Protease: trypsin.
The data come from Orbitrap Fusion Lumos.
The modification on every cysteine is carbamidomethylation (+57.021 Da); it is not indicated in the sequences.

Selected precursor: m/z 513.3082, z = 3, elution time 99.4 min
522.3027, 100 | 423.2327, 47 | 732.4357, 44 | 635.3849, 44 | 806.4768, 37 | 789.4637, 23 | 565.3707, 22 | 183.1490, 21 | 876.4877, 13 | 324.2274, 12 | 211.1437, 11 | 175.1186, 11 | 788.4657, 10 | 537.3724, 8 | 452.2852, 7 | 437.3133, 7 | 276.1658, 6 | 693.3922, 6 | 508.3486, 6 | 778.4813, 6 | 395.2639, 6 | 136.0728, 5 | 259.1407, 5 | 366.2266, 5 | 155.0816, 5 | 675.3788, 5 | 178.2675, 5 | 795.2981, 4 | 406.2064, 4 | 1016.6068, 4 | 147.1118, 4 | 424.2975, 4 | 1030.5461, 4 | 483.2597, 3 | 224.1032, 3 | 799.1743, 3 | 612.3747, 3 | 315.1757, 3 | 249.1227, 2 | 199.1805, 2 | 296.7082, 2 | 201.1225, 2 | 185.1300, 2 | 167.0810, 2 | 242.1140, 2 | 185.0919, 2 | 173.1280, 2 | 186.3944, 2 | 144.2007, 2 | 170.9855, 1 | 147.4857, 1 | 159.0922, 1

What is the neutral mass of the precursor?
From (m/z − 1.00728) × 3 we get 1536.903 Da.

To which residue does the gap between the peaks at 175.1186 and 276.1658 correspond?
Gap 101.0472: threonine (T), residue mass 101.0477.

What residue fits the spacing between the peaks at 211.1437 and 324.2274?
The two peaks differ by 113.0837; this matches leucine or isoleucine (L/I), residue mass 113.0841.

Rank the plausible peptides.
#1 LPLLAGPSGPIVFTR - 0.99

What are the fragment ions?
mz,ion
155.0816,int(GP)
167.0810,int(PS-H2O)
175.1186,y1
183.1490,a2
185.0919,int(PS)
185.1300,int(LA)
211.1437,b2
224.1032,int(GPS-H2O)
242.1140,int(GPS)
249.1227,int(FT)
259.1407,y2-NH3
276.1658,y2
324.2274,b3
395.2639,int(PLLA)
406.2064,y3-NH3
423.2327,y3
437.3133,b4
452.2852,int(PLLAG)
508.3486,b5
522.3027,y4
537.3724,a6
565.3707,b6
635.3849,y5
732.4357,y6
778.4813,a9
788.4657,b9-H2O
789.4637,y7
806.4768,b9
876.4877,y8
1016.6068,b11